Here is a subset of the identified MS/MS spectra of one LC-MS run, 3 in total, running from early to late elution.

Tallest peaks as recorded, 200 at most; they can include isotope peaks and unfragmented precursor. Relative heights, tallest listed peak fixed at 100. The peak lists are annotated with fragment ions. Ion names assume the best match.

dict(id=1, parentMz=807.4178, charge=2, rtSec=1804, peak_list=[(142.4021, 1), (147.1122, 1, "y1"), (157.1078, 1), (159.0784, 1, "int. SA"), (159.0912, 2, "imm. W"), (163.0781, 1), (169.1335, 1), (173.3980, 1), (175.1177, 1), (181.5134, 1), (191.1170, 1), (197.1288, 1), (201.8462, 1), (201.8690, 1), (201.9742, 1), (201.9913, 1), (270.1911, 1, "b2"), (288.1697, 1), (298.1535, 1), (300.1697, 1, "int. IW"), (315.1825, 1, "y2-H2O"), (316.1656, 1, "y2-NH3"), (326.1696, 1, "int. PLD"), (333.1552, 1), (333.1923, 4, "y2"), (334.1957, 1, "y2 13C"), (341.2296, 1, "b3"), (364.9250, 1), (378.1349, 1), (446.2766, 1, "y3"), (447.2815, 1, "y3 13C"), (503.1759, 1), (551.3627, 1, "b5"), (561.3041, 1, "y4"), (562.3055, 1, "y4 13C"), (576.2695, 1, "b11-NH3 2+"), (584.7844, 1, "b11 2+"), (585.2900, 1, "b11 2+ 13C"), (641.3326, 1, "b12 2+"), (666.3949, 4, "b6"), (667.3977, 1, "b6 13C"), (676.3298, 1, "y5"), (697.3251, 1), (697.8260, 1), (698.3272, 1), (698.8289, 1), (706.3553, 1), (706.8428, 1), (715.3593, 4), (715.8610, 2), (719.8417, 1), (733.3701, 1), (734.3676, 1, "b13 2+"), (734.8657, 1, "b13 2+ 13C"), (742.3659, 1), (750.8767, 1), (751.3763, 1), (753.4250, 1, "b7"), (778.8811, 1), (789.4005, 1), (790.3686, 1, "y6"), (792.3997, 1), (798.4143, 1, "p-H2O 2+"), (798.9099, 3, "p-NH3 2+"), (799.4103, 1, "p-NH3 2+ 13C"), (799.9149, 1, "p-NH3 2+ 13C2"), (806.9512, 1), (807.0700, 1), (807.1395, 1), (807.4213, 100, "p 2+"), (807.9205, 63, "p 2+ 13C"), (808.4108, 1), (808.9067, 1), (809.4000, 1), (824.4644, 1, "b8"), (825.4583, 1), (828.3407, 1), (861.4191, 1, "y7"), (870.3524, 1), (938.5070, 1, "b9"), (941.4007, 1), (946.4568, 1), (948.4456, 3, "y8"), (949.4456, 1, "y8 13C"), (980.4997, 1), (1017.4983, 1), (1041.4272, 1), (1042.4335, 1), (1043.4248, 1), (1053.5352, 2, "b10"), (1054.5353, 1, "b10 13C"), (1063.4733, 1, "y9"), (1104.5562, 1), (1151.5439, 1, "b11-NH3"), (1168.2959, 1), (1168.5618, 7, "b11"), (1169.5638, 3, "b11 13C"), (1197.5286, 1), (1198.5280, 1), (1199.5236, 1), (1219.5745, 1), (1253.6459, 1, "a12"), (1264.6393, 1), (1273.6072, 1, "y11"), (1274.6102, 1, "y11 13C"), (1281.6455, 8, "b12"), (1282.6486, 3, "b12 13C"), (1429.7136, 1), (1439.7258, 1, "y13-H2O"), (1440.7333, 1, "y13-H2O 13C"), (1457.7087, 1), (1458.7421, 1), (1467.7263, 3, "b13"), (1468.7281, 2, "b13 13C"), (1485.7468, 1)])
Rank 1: RIAPLDSANDDIWK
Confidence: very strong

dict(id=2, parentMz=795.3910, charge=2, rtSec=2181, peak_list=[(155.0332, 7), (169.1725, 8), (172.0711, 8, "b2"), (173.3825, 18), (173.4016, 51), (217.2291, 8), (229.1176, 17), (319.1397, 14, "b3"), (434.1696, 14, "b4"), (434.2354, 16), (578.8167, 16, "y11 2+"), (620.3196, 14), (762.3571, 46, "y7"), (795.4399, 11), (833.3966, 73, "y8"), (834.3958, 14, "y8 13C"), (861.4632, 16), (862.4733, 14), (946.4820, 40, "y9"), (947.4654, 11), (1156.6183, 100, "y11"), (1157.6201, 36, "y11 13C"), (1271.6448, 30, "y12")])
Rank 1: NGFDPIIAGC(cam)EALGR
Confidence: strong

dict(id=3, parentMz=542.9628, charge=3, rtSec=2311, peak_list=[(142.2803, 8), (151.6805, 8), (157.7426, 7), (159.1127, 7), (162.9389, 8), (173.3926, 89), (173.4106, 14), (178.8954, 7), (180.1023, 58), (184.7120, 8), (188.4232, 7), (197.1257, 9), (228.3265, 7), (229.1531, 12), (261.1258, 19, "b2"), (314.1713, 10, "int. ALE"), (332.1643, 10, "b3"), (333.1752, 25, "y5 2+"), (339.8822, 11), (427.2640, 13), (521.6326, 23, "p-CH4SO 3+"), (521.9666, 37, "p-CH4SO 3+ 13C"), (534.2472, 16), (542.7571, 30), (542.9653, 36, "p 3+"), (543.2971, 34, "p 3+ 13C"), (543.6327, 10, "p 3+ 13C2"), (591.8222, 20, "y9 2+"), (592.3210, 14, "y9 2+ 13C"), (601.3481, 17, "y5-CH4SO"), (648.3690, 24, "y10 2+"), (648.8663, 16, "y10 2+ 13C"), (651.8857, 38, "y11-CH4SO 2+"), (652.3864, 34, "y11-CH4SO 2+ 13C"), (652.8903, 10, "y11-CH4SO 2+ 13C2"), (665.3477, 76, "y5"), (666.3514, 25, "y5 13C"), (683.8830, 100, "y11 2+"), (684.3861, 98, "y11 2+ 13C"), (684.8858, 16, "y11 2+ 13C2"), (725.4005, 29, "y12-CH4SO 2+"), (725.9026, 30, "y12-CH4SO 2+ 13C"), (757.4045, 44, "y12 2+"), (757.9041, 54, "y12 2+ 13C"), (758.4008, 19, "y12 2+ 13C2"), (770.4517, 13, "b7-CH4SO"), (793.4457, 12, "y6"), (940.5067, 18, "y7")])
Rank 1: LM(ox)ALELFKPFVM(ox)R
Confidence: very strong

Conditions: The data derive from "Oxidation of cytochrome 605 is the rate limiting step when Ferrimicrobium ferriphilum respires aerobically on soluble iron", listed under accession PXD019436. Biological source: Ferrimicrobium acidiphilum DSM 19497. Conditions of this sample: run type: fraction series; strain: DSM 19497; material: cells; fraction: basic reverse phase fraction 09. The digesting enzyme was trypsin. Instrument: Orbitrap Fusion, HCD.